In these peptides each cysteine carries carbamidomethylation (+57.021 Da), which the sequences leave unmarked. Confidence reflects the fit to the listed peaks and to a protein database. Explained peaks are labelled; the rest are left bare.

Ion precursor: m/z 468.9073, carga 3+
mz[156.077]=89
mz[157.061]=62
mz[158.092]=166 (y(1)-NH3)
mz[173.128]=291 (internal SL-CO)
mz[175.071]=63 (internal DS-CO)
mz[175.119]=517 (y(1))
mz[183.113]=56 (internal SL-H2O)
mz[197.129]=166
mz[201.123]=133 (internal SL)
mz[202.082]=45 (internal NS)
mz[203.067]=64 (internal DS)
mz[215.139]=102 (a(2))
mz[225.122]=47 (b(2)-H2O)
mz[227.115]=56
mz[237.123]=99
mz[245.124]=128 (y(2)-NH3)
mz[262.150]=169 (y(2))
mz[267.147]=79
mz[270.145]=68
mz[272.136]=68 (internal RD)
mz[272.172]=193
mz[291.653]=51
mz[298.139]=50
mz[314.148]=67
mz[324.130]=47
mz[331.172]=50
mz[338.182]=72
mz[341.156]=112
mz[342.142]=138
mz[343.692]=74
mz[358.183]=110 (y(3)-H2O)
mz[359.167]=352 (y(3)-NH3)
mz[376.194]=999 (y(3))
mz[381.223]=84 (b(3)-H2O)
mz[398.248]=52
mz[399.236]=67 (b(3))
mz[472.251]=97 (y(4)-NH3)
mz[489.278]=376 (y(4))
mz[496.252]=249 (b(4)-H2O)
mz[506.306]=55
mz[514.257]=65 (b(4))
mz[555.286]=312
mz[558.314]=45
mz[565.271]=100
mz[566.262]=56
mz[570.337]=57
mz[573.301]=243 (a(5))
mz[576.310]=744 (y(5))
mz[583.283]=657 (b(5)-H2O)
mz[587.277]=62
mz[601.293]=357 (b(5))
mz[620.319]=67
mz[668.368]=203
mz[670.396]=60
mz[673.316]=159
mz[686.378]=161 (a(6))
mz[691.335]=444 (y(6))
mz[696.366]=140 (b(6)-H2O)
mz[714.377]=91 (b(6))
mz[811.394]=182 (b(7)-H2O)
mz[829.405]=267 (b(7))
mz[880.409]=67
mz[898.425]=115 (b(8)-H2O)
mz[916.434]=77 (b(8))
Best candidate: EIRDSLDSLNSR
P(correct): 99%
Calculated monoisotopic mass: 1403.7005 Da | Matched intensity: 74% | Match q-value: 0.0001 | Source protein: 2-oxoglutarate reductase (MMYC01_200719, A0A175WFT1) | Location: 452-463 | Precursor neutral mass: 1403.700 Da | Order not shown by the fragments: E1-R3

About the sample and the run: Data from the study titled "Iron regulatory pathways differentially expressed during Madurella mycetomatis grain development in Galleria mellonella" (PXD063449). Sample origin: Madurella mycetomatis. Conditions of this sample: strain: MM55; material: mycelia; treatment: iron limitation; time: 7 days; medium: iron-deplete yeast nitrogen base with glucose and glutamine, pH 6.5; extract: SDS lysate, FASP tryptic digest. Digestion was done with trypsin. Instrument: Q Exactive; fragmentation: HCD.